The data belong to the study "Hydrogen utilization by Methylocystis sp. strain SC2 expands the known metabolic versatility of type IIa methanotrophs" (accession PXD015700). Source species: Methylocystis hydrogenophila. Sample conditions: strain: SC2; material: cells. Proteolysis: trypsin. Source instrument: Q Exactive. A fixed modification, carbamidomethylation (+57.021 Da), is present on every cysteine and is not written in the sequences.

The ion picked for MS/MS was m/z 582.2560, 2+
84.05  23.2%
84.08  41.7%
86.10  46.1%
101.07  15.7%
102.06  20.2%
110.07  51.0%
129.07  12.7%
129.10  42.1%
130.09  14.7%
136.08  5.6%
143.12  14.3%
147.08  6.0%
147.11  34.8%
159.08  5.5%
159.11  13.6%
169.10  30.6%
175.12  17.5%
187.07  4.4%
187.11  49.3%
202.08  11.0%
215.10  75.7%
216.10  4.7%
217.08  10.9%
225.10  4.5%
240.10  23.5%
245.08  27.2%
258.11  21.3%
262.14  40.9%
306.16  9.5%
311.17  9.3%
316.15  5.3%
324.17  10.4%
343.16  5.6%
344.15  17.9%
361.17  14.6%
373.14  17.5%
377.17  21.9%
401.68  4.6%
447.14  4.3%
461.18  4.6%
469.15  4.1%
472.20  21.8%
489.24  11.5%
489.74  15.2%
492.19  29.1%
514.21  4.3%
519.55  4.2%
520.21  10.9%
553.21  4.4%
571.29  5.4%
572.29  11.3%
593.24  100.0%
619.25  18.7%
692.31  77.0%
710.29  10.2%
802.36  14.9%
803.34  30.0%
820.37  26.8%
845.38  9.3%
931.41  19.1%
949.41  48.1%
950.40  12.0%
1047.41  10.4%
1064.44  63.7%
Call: VDEQVTDDDK
Estimated probability: 99%
Mods: none | Chemical formula: C46H74N12O23 | Calculated monoisotopic mass: 1162.4990 Da | Mass error: -1.3 ppm | Intensity explained: 71% | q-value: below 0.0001 | Neutral mass: 1162.497 Da
Interpreted peaks:
imm(E-H2O)	84.05
imm(K-NH3)	84.08
imm(Q)	101.07
imm(E)	102.06
y1-H2O	129.10
y1-NH3	130.09
y1	147.11
a2	187.11
b2	215.10
b2+i	216.10
internal-TD	217.08
internal-EQ-H2O	240.10
internal-DE	245.08
internal-EQ	258.11
y2	262.14
a3	316.15
b3	344.15
internal-DEQ	373.14
y3	377.17
y7-H2O^2	401.68
internal-TDDD	447.14
b4	472.20
y4	492.19
y5	593.24
y6	692.31
y7-H2O	802.36
y7-NH3	803.34
y7	820.37
y8-H2O	931.41
y8	949.41
y9-NH3	1047.41
y9	1064.44